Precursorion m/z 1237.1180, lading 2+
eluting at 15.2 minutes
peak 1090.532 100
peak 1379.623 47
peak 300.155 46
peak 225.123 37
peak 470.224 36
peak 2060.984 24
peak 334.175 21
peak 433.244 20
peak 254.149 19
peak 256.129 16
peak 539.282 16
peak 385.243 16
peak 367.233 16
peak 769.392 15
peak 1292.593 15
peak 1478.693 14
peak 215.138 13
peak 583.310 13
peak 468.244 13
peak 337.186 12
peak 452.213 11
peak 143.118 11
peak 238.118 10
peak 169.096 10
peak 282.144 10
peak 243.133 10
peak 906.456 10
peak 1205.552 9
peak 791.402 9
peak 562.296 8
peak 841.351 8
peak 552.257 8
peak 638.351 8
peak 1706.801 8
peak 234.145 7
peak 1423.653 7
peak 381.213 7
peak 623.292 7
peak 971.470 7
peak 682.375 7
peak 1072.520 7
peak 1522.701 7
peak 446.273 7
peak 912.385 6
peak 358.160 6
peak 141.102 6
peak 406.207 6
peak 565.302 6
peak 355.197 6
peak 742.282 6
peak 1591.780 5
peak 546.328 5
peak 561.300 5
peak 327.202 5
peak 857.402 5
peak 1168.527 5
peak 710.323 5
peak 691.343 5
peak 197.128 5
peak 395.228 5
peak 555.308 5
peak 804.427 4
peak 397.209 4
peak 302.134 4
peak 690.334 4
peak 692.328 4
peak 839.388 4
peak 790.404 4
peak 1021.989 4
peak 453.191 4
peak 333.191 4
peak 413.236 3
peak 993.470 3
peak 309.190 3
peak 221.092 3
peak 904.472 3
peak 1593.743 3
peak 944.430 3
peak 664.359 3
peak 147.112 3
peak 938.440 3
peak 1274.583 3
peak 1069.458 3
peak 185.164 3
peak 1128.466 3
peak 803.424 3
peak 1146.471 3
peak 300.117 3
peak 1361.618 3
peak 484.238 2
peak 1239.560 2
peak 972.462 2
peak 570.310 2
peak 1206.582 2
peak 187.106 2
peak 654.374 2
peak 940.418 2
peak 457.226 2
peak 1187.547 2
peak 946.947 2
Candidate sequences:
1. ELGIPASVDLVSSDPSHMVASFSK (near certain)
Modified residues: none | Chemical formula: C108H173N27O37S | Explained intensity: 65% | Bond coverage: 20 of 23 | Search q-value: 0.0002 | Observed mass: 2472.221 Da | Stretches of unproven order: E1-L2, P5-A6, S7-V8
Matched peaks: 141.102 is int PA-CO, 147.112 is y1, 169.096 is int PA, 187.106 is int SV, 215.138 is a2, 225.123 is b2-H2O, 234.145 is y2, 238.118 is int PAS-H2O, 243.133 is b2, 256.129 is int PAS, 282.144 is b3-H2O, 300.117 is int SDP, 300.155 is b3, 302.134 is int SVD, 355.197 is int PASV, 381.213 is y3, 385.243 is a4, 395.228 is b4-H2O, 413.236 is b4, 453.191 is int PSHM, 468.244 is y4, 470.224 is int PASVD, 539.282 is y5, 552.257 is int PSHMV, 583.310 is int PASVDL, 623.292 is int PSHMVA, 638.351 is y6, 769.392 is y7, 906.456 is y8, 938.440 is y18-NH3 2+, 946.947 is y18 2+, 993.470 is y9, 1021.989 is y20-H2O 2+, 1072.520 is y10-H2O, 1090.532 is y10, 1187.547 is y11-H2O, 1205.552 is y11, 1274.583 is y12-H2O, 1292.593 is y12, 1361.618 is y13-H2O, 1379.623 is y13, 1478.693 is y14, 1591.780 is y15, 1706.801 is y16, 2060.984 is y20

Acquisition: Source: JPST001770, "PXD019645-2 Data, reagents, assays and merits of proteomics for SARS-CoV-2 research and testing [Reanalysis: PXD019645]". The digestion used trypsin. The mass spectrometer used for acquisition was Orbitrap Fusion Lumos.